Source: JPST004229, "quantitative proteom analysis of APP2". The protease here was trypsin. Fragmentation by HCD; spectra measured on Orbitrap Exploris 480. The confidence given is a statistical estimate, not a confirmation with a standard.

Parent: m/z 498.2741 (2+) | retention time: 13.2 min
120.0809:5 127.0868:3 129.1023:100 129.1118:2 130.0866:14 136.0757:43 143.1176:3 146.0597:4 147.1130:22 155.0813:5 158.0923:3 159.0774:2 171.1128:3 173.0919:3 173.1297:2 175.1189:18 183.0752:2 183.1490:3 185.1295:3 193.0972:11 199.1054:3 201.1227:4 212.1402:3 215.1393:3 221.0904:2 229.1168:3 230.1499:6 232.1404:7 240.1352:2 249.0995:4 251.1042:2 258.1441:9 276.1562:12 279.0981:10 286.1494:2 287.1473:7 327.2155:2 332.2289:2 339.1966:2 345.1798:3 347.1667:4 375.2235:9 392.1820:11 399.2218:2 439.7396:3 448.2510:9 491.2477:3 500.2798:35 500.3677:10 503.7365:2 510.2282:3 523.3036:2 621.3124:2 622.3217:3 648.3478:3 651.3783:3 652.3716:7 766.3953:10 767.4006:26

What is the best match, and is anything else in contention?
1. TKDYIVEK (95%)

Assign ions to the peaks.
mz,ion
129.1023,y1-H2O
130.0866,y1-NH3
136.0757,imm. Y
147.1130,y1
212.1402,b2-H2O
230.1499,b2
258.1441,y2-H2O
276.1562,y2
345.1798,b3
375.2235,y3
392.1820,DYI internal
491.2477,DYIV internal
621.3124,b5
651.3783,y5
766.3953,y6

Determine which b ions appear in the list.
b2, b3 and b5.